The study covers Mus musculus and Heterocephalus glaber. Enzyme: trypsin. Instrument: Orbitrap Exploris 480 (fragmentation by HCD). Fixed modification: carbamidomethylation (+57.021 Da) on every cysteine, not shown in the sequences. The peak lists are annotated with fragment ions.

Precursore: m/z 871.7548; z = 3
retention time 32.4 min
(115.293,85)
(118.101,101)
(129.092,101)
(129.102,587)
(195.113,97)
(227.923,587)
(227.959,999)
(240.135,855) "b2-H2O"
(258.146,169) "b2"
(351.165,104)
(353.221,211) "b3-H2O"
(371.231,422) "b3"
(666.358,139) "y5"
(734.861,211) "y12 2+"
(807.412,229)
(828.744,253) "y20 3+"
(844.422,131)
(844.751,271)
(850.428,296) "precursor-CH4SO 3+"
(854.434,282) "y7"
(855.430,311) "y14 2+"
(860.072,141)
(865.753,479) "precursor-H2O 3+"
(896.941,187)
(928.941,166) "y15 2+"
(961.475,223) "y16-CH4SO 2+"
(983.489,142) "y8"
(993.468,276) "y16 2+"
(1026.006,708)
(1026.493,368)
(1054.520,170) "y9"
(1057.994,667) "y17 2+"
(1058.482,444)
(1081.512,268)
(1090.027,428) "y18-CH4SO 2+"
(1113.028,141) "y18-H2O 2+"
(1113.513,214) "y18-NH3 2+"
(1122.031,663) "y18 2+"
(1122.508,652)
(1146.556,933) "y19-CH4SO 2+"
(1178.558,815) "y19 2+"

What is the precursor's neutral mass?
(m/z − 1.00728) × 3 = 2612.243 Da.

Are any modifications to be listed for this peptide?
Yes, this peptide carries oxidation on M7.

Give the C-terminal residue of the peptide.
Arginine, symbol R.

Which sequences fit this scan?
EKLQEEM(ox)LQREEAESTLQSYR
Chance of being right: 99%